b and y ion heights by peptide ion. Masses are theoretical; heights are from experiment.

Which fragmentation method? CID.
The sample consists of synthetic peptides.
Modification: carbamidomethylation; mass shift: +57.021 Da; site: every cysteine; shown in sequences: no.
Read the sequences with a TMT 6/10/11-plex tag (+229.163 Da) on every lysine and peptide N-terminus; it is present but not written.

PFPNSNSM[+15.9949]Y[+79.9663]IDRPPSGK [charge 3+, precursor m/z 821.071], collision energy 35
[357.721, 30] <y5++>; [376.276, 60] <y1>; [433.297, 30] <y2>; [435.772, 520] <y6++>; [474.291, 130] <b2>; [493.285, 30] <y7++>; [520.329, 20] <y3>; [549.827, 20] <y8++>;
[571.344, 20] <b3>; [617.382, 50] <y4>; [671.342, 40] <y9++>; [685.387, 50] <b4>; [714.435, 270] <y5>; [744.860, 20] <y10++>; [772.419, 50] <b5>; [788.376, 1000] <y11++>;
[845.397, 10] <y12++>; [870.536, 40] <y6>; [874.389, 160] <b12++>; [886.462, 40] <b6>; [888.913, 30] <y13++>; [922.916, 10] <b13++>; [945.935, 60] <y14++>; [973.494, 20] <b7>;
[985.563, 50] <y7>; [994.461, 120] <y15++>; [1043.469, 30] <b16++>; [1067.995, 50] <y16++>; [1120.529, 60] <b8>; [1575.744, 20] <y11>; [1591.670, 40] <b11>

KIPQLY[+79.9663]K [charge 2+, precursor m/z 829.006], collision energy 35
[376.276, 60] <y1>; [587.428, 550] <b1>; [619.305, 70] <y2>; [641.372, 10] <b6++>; [700.512, 850] <b2>; [732.389, 80] <y3>; [797.565, 20] <b3>; [860.448, 30] <y4>;
[925.624, 80] <b4>; [957.501, 1000] <y5>; [1038.708, 60] <b5>; [1070.585, 210] <y6>; [1281.737, 30] <b6>

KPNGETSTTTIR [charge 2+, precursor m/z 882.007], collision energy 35
[490.298, 20] <y4>; [543.321, 30] <b6++>; [586.837, 100] <b7++>; [587.428, 620] <b1>; [588.796, 110] <y11++>; [591.346, 20] <y5>; [637.361, 40] <b8++>; [678.378, 90] <y6>;
[687.885, 50] <b9++>; [738.409, 90] <b10++>; [779.426, 200] <y7>; [794.951, 80] <b11++>; [798.524, 50] <b3>; [855.545, 40] <b4>; [908.468, 10] <y8>; [965.490, 50] <y9>;
[984.588, 130] <b5>; [1079.533, 20] <y10>; [1085.635, 30] <b6>; [1172.668, 20] <b7>; [1176.585, 1000] <y11>; [1273.715, 10] <b8>; [1475.811, 30] <b10>; [1588.895, 80] <b11>

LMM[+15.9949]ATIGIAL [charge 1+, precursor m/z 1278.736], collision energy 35
[621.330, 50] <b3>; [692.367, 110] <b4>; [793.415, 240] <b5>; [906.499, 490] <b6>; [963.520, 390] <b7>; [1076.604, 1000] <b8>; [1147.642, 640] <b9>

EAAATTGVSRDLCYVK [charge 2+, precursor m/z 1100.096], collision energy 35
[359.213, 110] <b1>; [376.276, 330] <y1>; [430.250, 140] <b2>; [475.344, 160] <y2>; [501.287, 180] <b3>; [572.324, 160] <b4>; [587.325, 50] <b10++>; [638.407, 150] <y3>;
[644.838, 70] <b11++>; [673.372, 100] <b5>; [684.879, 20] <y9++>; [701.380, 30] <b12++>; [713.390, 40] <y10++>; [763.914, 40] <y11++>; [774.419, 80] <b6>; [781.396, 100] <b13++>;
[798.438, 190] <y4>; [814.437, 50] <y12++>; [831.441, 100] <b7>; [849.956, 150] <y13++>; [862.927, 270] <b14++>; [885.474, 70] <y14++>; [911.522, 800] <y5>; [912.462, 500] <b15++>;
[920.993, 1000] <y15++>; [930.509, 150] <b8>; [1017.541, 70] <b9>; [1026.549, 320] <y6>; [1173.642, 120] <b10>; [1182.650, 50] <y7>; [1269.682, 130] <y8>; [1288.669, 750] <b11>;
[1368.751, 60] <y9>; [1401.754, 140] <b12>; [1425.772, 150] <y10>; [1526.820, 190] <y11>; [1561.784, 50] <b13>; [1627.868, 150] <y12>; [1698.905, 150] <y13>; [1724.848, 140] <b14>;
[1769.942, 120] <y14>; [1823.916, 550] <b15>; [1840.979, 140] <y15>

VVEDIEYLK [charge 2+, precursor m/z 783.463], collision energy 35
[329.239, 240] <b1>; [376.276, 300] <y1>; [428.307, 150] <b2>; [489.360, 210] <y2>; [557.350, 210] <b3>; [652.423, 400] <y3>; [672.377, 1000] <b4>; [785.461, 10] <b5>;
[894.550, 680] <y5>; [914.503, 370] <b6>; [1009.577, 260] <y6>; [1077.567, 270] <b7>; [1138.619, 220] <y7>; [1190.651, 170] <b8>; [1237.688, 410] <y8>

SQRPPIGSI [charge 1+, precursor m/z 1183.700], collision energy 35
[445.261, 174] <b2>; [486.292, 22] <y5>; [583.345, 663] <y6>; [601.362, 1000] <b3>; [739.446, 98] <y7>; [795.467, 11] <b5>; [867.505, 98] <y8>; [908.552, 120] <b6>;
[965.573, 152] <b7>; [1052.605, 370] <b8>